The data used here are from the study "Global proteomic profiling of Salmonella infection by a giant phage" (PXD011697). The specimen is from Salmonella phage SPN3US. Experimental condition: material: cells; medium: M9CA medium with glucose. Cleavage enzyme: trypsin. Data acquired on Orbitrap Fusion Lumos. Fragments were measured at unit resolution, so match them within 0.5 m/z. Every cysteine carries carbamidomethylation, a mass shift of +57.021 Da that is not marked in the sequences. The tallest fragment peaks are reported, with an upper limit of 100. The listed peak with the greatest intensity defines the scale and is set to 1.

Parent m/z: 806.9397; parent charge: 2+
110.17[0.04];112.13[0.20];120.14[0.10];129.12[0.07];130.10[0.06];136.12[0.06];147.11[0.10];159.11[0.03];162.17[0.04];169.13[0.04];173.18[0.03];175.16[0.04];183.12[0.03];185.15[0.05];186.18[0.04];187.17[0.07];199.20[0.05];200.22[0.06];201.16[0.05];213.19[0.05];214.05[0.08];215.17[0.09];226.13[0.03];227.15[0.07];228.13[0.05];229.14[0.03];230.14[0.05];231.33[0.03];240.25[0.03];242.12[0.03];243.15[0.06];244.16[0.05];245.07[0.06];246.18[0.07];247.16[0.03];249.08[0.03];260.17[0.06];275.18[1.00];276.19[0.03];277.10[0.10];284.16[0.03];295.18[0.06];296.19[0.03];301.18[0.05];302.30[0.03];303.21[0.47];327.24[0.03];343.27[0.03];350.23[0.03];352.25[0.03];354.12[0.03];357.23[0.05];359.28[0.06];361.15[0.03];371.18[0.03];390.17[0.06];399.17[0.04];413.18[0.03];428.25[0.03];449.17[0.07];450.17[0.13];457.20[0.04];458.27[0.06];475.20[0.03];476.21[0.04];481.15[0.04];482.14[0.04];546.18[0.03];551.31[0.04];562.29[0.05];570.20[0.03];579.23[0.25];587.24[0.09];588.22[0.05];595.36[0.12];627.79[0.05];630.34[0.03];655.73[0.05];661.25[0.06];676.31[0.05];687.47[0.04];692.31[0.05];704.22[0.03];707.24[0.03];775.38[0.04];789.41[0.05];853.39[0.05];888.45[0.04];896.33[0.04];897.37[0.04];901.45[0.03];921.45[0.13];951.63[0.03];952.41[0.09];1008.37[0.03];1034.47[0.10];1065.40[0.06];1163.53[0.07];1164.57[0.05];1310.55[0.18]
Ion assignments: 147.11 [y(1) +K], 246.18 [y(2) +V], 359.28 [y(3) +L], 458.27 [y(4) +V], 595.36 [y(5) +H], 921.45 [y(8) +NPD], 1034.47 [y(9) +L], 1163.53 [y(10) +E], 1310.55 [y(11) +F], 303.21 [b(2) +[+26.0157]-YI], 450.17 [b(3) +F], 579.23 [b(4) +E], 129.12 [y(1)-H2O], 162.17 [a(1)], 275.18 [a(2)], 551.31 [a(4)], 110.17 [immonium H], 120.14 [immonium F], 136.12 [immonium Y], 1164.57 [y(10) isotope]
Peptide call: [+26.0157]-YIFELNPDHVLVK [0.85]
Mods: an acetaldehyde adduct on the N-terminus
Monoisotopic mass: 1611.8661 Da
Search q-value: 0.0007